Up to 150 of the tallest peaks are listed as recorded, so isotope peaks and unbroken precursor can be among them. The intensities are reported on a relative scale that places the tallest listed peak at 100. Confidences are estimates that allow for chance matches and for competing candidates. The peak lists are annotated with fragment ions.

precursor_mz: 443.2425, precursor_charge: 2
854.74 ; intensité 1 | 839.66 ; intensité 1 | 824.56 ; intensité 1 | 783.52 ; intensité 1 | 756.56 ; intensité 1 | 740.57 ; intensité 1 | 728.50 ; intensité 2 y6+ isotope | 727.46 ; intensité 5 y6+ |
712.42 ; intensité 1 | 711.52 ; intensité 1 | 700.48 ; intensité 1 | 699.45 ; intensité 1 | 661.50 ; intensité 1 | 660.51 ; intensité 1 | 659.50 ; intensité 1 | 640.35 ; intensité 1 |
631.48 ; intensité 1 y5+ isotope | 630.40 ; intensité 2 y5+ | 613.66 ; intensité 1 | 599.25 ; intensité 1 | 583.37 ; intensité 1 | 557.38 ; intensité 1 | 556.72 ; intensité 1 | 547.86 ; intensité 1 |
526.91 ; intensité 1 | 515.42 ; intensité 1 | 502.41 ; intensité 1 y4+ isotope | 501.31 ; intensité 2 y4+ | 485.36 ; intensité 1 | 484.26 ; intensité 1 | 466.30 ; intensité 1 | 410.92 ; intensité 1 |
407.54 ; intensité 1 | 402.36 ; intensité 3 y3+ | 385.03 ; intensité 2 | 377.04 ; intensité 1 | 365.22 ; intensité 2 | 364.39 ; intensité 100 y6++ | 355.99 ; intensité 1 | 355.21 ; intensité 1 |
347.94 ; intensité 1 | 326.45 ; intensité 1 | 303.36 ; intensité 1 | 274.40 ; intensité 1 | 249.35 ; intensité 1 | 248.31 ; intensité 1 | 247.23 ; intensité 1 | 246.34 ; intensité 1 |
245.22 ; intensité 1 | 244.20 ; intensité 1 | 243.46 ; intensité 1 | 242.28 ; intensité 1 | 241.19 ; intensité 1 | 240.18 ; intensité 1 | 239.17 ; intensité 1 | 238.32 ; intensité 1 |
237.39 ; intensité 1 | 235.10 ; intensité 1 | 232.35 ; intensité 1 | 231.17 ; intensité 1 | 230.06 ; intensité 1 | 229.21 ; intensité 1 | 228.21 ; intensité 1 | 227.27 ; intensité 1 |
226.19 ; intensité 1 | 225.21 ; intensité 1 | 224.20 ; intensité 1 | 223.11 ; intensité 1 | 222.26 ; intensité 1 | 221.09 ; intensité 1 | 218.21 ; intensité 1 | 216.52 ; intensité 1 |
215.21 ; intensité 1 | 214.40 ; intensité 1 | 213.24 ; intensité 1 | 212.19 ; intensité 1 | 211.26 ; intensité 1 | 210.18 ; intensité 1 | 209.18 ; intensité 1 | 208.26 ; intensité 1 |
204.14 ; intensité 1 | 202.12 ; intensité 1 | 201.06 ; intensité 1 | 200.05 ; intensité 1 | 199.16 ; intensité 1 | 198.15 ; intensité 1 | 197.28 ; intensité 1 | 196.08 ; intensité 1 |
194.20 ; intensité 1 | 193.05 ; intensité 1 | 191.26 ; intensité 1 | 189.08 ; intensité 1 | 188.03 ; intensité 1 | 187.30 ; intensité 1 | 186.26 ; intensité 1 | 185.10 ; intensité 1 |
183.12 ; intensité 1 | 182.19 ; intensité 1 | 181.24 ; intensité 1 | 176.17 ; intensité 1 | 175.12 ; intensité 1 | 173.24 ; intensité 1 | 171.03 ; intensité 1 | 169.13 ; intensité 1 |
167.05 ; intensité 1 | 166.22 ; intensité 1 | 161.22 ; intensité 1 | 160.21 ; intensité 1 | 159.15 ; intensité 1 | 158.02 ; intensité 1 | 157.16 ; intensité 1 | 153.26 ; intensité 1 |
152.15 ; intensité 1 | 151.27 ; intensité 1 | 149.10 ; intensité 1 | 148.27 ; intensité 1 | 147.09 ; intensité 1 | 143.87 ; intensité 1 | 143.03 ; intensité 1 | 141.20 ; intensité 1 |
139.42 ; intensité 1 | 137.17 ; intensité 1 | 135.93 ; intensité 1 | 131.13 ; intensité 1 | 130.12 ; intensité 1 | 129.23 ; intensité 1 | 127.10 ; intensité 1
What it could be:
1. GTPEVVQR: confident
Calculated monoisotopic mass: 884.4716 Da | Precursor error: -1.3 ppm | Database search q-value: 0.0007 | Measured neutral mass: 884.470 Da

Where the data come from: Enzymatic digestion was performed using trypsin. The peptides were measured on LTQ Orbitrap Velos. Fragment m/z values are accurate only to about 0.5.